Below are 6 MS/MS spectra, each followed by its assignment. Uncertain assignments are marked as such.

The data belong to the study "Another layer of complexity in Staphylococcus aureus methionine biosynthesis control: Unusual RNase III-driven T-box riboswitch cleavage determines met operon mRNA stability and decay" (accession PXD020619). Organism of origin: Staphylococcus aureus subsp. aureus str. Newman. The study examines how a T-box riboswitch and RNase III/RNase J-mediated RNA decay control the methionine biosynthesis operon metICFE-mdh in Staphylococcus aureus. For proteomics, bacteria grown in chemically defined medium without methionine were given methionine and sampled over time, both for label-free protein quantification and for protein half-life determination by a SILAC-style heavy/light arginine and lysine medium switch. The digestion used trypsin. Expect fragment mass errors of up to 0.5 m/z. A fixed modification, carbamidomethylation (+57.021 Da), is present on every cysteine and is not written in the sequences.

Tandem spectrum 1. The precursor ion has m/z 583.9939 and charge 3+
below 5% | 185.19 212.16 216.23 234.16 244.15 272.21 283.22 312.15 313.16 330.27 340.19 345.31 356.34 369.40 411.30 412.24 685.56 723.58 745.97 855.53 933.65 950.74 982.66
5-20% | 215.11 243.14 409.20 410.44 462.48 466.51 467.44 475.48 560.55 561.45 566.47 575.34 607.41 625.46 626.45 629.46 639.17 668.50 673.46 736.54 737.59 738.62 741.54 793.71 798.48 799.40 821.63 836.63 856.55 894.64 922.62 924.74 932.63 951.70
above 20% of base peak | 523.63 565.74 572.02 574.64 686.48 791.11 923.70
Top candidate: K[Label:13C(6)15N(2)]TGNVTLATGIGSTTANK[Label:13C(6)15N(2)]
Posterior probability: 99%
Precursor mass error: -0.3 ppm | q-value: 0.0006 | Precursor neutral mass: 1748.960 Da | Order not shown by the fragments: K1-N4, V5-A8, S13-T15, N17-K18
Fragment matches:
m/z 340.19: y3
m/z 629.46: y6
m/z 686.48: y7
m/z 856.55: y9
m/z 409.20: b4
m/z 793.71: b8
m/z 894.64: b9
m/z 951.70: b10
m/z 561.45: b12²⁺
m/z 741.54: b16²⁺
m/z 668.50: y7-H2O
m/z 798.48: b17²⁺ or y17-H2O²⁺

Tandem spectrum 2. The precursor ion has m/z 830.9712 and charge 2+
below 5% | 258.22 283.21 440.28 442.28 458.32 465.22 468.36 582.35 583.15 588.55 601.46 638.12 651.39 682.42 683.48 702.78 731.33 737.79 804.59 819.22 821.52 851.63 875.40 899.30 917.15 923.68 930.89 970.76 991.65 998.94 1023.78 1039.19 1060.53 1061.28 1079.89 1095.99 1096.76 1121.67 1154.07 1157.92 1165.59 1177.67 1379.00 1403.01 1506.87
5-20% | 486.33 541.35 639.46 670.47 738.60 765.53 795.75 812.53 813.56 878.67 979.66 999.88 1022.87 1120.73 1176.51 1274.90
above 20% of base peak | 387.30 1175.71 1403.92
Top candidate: EQIVLR[Label:13C(6)15N(4)]EIGNGLSSK[Label:13C(6)15N(2)]
Posterior probability: 45%
Precursor neutral mass: 1659.928 Da
Fragment matches:
m/z 670.47: y7
m/z 1403.92: y13
m/z 258.22: b2
m/z 878.67: b7
m/z 991.65: b8
m/z 1506.87: b14
m/z 765.53: y8-H2O
m/z 1060.53: y10-H2O

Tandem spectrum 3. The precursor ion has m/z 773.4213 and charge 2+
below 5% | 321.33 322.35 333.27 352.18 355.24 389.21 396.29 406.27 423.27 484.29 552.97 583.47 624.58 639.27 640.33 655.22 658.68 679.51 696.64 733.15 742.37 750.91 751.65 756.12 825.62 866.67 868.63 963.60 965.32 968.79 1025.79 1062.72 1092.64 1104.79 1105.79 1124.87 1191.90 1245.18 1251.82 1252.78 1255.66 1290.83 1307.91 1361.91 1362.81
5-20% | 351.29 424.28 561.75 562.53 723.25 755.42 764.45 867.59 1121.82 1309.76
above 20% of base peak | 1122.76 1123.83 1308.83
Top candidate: TK[Label:13C(6)15N(2)]GEPGTGNIVEAVR[Label:13C(6)15N(4)]
Posterior probability: 99%
Precursor mass error: +0.2 ppm | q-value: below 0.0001 | Precursor neutral mass: 1544.828 Da | Order not shown by the fragments: G8-N9, A13-R15
Fragment matches:
m/z 355.24: y3
m/z 484.29: y4
m/z 583.47: y5
m/z 696.64: y6
m/z 867.59: y8
m/z 968.79: y9
m/z 1025.79: y10
m/z 1122.76: y11
m/z 1251.82: y12
m/z 1308.83: y13
m/z 723.25: y14²⁺
m/z 424.28: b4
m/z 1062.72: b11
m/z 1191.90: b12
m/z 1104.79: y11-H2O
m/z 552.97: y11-H2O²⁺
m/z 406.27: b4-H2O
m/z 561.75: y11²⁺ or b6-NH3
m/z 764.45: parent-H2O²⁺
m/z 868.63: y8 M+1
m/z 1123.83: y11 M+1
m/z 1252.78: y12 M+1
m/z 1309.76: y13 M+1

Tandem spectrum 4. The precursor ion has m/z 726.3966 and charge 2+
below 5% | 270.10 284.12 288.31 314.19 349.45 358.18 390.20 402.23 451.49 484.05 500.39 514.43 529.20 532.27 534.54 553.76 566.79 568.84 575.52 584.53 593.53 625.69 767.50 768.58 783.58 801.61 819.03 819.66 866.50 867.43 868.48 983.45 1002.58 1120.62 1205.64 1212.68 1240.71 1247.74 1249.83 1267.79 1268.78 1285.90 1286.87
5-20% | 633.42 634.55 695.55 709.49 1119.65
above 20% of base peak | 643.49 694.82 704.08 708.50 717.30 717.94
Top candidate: R[Label:13C(6)15N(4)]R[Label:13C(6)15N(4)]GGGVSETFTVR[Label:13C(6)15N(4)]
Posterior probability: 99%
Precursor mass error: +0.2 ppm | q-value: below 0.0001 | Precursor neutral mass: 1450.779 Da | Order not shown by the fragments: G3-E8, T9-R13
Fragment matches:
m/z 633.42: y5
m/z 1119.65: y11
m/z 643.49: y12²⁺
m/z 819.66: b8
m/z 575.52: a6
m/z 634.55: b12²⁺ or y12-H2O²⁺
m/z 717.30: parent-H2O²⁺
m/z 1120.62: y11 M+1

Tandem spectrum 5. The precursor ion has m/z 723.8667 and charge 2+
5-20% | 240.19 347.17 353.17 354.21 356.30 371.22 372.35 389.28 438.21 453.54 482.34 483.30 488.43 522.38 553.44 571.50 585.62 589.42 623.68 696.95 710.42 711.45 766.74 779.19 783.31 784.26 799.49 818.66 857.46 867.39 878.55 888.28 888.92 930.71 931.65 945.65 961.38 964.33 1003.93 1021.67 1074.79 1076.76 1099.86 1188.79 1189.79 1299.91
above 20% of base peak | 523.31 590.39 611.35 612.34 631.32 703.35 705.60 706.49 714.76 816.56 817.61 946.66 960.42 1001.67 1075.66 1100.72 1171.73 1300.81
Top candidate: MNKTDLINAVAEQ
Posterior probability: 99%
Precursor mass error: +0.3 ppm | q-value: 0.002 | Precursor neutral mass: 1445.719 Da | Specificity: one end was not made by the enzyme | Order not shown by the fragments: M1-D5
Fragment matches:
m/z 347.17: y3
m/z 631.32: y6
m/z 857.46: y8
m/z 590.39: b5
m/z 703.35: b6
m/z 816.56: b7
m/z 930.71: b8
m/z 1001.67: b9
m/z 1100.72: b10
m/z 1171.73: b11
m/z 1300.81: b12
m/z 356.30: b3-H2O
m/z 799.49: b7-NH3
m/z 817.61: b7 M+1

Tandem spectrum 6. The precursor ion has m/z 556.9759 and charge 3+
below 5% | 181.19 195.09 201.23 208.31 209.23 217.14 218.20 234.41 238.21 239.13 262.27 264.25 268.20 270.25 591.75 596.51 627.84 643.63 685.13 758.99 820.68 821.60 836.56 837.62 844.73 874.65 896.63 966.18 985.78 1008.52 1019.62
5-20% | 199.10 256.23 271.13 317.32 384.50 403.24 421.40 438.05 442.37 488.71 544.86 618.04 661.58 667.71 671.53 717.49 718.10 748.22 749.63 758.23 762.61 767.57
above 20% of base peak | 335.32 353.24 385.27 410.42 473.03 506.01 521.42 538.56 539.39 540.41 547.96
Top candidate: AYTVTK[Label:13C(6)15N(2)]PQTTQTVSK[Label:13C(6)15N(2)]
Posterior probability: 30%
Precursor neutral mass: 1667.906 Da
Fragment matches:
m/z 442.37: y4
m/z 671.53: y6
m/z 618.04: y11²⁺
m/z 718.10: y13²⁺
m/z 385.27: b7²⁺
m/z 758.23: b14²⁺
m/z 473.03: y13-H2O³⁺
m/z 217.14: b2-H2O